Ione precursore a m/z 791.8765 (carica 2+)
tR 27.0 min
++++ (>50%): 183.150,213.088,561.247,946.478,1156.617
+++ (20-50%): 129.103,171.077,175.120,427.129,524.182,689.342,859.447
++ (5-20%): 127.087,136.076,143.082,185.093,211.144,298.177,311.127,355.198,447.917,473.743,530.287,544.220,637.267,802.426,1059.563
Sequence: C[Pyro-carbamidomethyl]APDPLSGLKPC[Carbamidomethyl]ER
Confidence in the match: moderate, 70%
Runners-up: something else (very low, 30%)
Assignments:
* 175.120 = y1
* 183.150 = int PL-CO
* 185.093 = int PD-CO
* 211.144 = int PL
* 213.088 = int PD
* 298.177 = int PLS
* 355.198 = int PLSG
* 427.129 = b4
* 473.743 = y8^2
* 524.182 = b5
* 530.287 = y9^2
* 544.220 = y4-NH3
* 561.247 = y4
* 637.267 = b6
* 689.342 = y5
* 802.426 = y6
* 859.447 = y7
* 946.478 = y8
* 1059.563 = y9
* 1156.617 = y10

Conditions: Sampled organism(s): Equus caballus. The sample: material: superficial digital flexor tendon interfascicular matrix; time: 0 days (not weight-bearing). Proteins were cut into peptides with trypsin. These spectra were measured on Q Exactive.